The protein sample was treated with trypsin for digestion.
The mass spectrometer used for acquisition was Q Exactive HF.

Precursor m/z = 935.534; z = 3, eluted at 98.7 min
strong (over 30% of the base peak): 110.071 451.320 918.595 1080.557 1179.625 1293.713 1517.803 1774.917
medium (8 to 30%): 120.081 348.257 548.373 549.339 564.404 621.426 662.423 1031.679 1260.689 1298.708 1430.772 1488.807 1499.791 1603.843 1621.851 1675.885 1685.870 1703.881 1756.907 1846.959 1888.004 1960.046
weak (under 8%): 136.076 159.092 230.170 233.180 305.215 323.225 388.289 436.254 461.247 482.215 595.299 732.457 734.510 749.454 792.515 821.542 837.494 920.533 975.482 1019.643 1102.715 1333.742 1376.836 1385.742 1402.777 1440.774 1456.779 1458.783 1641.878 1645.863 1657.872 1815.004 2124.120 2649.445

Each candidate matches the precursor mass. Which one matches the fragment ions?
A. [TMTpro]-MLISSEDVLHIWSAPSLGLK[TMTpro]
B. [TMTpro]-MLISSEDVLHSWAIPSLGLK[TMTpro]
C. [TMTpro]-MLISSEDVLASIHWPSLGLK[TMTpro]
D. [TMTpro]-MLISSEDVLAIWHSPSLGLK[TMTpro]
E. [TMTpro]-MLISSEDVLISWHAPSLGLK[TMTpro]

B; [TMTpro]-MLISSEDVLHSWAIPSLGLK[TMTpro]. Ion matches (b and y): 13 for A, 15 for B, 13 for C, 13 for D and 13 for E.

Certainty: firm
Labelled peaks:
110.071	imm. H
159.092	imm. W
305.215	tag ion
436.254	b1
451.320	y1
482.215	internal HSWA
549.339	b2
564.404	y2
621.426	y3
662.423	b3
734.510	y4
749.454	b4
821.542	y5
918.595	y6
920.533	y14++
1031.679	y7
1080.557	b7
1102.715	y8
1179.625	b8